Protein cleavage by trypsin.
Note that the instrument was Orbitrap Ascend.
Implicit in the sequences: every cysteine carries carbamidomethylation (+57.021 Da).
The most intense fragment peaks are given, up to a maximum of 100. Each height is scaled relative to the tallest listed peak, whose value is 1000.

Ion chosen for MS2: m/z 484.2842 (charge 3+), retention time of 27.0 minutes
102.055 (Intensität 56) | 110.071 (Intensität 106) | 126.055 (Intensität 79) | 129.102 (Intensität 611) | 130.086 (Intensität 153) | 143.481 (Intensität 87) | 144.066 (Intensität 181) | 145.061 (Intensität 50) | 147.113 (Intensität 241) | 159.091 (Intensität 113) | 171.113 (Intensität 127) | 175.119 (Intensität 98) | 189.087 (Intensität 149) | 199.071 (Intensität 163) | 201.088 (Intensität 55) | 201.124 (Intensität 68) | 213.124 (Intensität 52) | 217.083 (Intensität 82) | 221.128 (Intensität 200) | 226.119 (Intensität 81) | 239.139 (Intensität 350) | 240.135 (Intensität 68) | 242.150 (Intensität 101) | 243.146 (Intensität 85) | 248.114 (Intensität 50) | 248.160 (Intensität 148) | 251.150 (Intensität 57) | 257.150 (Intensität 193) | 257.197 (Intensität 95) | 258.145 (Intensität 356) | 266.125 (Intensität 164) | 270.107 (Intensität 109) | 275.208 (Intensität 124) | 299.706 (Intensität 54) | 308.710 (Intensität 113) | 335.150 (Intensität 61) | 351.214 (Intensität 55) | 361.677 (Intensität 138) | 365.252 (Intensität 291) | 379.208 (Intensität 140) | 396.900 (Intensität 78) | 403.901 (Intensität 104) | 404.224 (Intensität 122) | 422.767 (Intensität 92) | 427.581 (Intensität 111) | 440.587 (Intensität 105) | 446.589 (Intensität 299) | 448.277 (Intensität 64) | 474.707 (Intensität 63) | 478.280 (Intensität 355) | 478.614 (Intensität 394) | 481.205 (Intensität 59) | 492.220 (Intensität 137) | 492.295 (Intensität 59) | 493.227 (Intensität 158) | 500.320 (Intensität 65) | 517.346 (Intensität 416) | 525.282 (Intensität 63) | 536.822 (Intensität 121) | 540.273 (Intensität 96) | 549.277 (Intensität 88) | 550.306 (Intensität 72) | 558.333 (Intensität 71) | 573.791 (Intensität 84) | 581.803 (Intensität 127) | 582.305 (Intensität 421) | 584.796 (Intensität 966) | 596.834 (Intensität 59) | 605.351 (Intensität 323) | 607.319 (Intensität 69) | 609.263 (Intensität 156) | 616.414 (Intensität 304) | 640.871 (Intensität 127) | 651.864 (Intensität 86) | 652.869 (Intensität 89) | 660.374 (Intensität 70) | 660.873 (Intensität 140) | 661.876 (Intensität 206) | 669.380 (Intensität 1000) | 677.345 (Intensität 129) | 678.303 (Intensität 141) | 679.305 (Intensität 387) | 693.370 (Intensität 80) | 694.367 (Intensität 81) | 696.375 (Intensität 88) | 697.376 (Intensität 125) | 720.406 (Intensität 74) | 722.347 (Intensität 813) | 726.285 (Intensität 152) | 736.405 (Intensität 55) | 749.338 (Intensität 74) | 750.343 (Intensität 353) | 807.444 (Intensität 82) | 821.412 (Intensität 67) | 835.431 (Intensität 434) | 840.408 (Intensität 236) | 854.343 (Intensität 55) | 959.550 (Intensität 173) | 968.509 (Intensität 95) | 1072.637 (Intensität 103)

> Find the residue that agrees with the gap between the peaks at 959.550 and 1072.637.
Gap: 113.087 | Match: leucine or isoleucine (L/I) | Residue mass: 113.084

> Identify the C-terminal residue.
Lysine [K].

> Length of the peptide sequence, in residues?
The peptide is 13 residues long.

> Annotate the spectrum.
147.113: y1 +K, 275.208: y2 +K, 517.346: y4 +NK, 616.414: y5 +V, 308.710: y5 2+, 365.252: y6 2+ +I, 422.767: y7 2+ +D, 959.550: y8 +D, 1072.637: y9 +I, 536.822: y9 2+, 605.351: y10 2+ +H, 403.901: y10 3+, 640.871: y11 2+ +A, 427.581: y11 3+, 669.380: y12 2+ +G, 446.589: y12 3+, 171.113: b2 +IG, 242.150: b3 +A, 379.208: b4 +H, 492.295: b5 +I, 607.319: b6 +D, 722.347: b7 +D, 361.677: b7 2+, 835.431: b8 +I, 652.869: b12 2+, 129.102: y1-H2O, 130.086: y1-NH3, 257.197: y2-H2O, 500.320: y4-NH3, 596.834: y10-NH3 2+, 660.374: y12-H2O 2+, 660.873: y12-NH3 2+, 351.214: a4, 478.280: precursor-H2O 3+, 478.614: precursor-NH3 3+, 243.146: int. NK, 251.150: int. HI, 266.125: int. GAH, 481.205: int. HIDD, 110.071: immonium H

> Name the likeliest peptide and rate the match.
IGAHIDDIVNKKK (confident, 99%)